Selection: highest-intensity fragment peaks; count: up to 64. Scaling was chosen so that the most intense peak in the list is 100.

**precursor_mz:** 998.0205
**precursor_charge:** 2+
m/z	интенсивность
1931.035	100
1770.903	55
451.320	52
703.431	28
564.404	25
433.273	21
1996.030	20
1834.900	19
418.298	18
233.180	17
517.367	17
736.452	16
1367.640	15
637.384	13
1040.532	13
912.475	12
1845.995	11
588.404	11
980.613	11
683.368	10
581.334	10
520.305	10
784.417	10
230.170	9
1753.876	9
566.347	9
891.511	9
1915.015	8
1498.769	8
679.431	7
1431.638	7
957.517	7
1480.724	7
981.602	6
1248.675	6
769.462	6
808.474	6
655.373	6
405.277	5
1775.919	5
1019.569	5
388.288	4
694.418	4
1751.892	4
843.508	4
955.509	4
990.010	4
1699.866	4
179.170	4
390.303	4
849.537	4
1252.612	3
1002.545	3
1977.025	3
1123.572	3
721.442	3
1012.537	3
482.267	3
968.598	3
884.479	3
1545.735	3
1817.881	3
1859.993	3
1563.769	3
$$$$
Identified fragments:
- a1, 405.277
- b1, 433.273
- y1, 451.320
- b2, 520.305
- y2, 564.404
- a3, 655.373
- y3, 679.431
- b3, 683.368
- b4, 784.417
- y4, 808.474
- a5, 884.479
- y5-CH4SO, 891.511
- b5, 912.475
- y5, 955.509
- a6, 1012.537
- y6-CH4SO, 1019.569
- b6, 1040.532
- b7-CH4SO, 1123.572
- y8-CH4SO, 1248.675
- b8-CH4SO, 1252.612
- b9-CH4SO, 1367.640
- b9, 1431.638
- b10-CH4SO, 1480.724
- y10-CH4SO, 1498.769
- y10-NH3, 1545.735
Assignment: [+304.2071]-QSYTQQM[+15.9949]EDLK[+304.2071] - confident
Molecular formula: C73[13C]14H141N17[15N]4O29S
Precursor error: -0.6 ppm
Matched intensity: 35%
Cleavages seen: 10 of 10
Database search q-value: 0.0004
Organism: Python bivittatus
Order not fixed by the main ion series: none

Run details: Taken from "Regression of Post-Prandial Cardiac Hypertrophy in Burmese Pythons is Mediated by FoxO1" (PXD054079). The sample derives from Python bivittatus. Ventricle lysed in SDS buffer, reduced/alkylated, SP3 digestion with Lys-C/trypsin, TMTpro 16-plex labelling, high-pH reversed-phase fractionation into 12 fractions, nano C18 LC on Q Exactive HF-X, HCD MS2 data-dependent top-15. Proteins were cut into peptides with trypsin. Data were collected on Q Exactive HF-X. Charge deconvolution was applied to those fragments whose charge was readable.